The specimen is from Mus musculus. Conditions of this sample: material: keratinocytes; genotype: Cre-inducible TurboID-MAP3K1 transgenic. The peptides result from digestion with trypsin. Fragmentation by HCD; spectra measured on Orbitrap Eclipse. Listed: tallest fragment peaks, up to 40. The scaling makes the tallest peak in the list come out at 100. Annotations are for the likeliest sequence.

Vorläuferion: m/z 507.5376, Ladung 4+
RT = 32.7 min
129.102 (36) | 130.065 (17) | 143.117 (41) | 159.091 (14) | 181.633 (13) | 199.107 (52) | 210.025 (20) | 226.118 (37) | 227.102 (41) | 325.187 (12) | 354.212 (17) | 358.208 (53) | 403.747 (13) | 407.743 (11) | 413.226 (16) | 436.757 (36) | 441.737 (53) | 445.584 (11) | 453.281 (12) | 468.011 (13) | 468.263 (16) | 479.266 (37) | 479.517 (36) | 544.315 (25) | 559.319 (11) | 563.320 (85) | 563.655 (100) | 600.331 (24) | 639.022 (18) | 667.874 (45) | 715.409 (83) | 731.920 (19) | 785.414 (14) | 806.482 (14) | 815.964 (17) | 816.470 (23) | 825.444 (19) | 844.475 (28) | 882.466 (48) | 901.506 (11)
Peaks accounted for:
559.319: y4
785.414: y6
882.466: y7
441.737: y7++
667.874: y11++
445.584: y11+++
731.920: y12++
844.475: y14++
563.320: y14+++
479.266: y16++++
325.187: int PQV
354.212: int PQK
453.281: int KPQV
479.517: y16++++ isotope
563.655: y14+++ isotope
Best candidate: LPEPQKPQVKPPED[Carbamidomethyl]IVR
ID confidence: less likely, 35%